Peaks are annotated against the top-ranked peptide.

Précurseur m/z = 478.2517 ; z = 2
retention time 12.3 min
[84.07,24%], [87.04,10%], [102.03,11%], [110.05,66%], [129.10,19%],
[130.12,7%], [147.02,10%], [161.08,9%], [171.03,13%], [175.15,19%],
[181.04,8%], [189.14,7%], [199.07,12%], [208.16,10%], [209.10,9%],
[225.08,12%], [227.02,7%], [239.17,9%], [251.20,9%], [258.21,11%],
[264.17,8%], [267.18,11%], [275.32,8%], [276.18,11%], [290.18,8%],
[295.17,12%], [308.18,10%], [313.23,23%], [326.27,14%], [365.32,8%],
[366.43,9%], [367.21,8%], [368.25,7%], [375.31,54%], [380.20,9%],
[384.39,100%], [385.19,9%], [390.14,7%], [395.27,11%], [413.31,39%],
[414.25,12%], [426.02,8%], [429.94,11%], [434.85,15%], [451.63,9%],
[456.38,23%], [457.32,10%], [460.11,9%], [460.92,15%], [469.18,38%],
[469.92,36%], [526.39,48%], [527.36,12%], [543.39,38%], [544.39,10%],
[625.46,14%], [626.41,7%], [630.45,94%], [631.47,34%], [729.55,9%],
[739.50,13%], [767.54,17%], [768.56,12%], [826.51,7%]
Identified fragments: 110.05 -> immonium H | 161.08 -> a2 | 175.15 -> y1 | 189.14 -> b2 | 308.18 -> b3-H2O | 326.27 -> b3 | 384.39 -> y7^2 | 395.27 -> b4-H2O | 413.31 -> b4 | 414.25 -> b4 13C | 426.02 -> y8-H2O^2 | 434.85 -> y8^2 | 456.38 -> y4 | 469.18 -> precursor-H2O^2 | 526.39 -> y5-NH3 | 527.36 -> y5-NH3 13C | 543.39 -> y5 | 544.39 -> y5 13C | 630.45 -> y6 | 631.47 -> y6 13C | 767.54 -> y7
Best candidate: STHSSPLAR - 99%
Mods: none
Molecular formula: C39H66N14O14
Monoisotopic mass: 954.4883 Da
Intensity explained: 54%
Bond coverage: 6 of 8
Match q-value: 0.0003
Residues whose order the peaks leave open: P6-A8

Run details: Sampled organism(s): Toxoplasma gondii. The digesting enzyme was trypsin. Measured on Orbitrap Eclipse. Fragment m/z values are accurate only to about 0.5.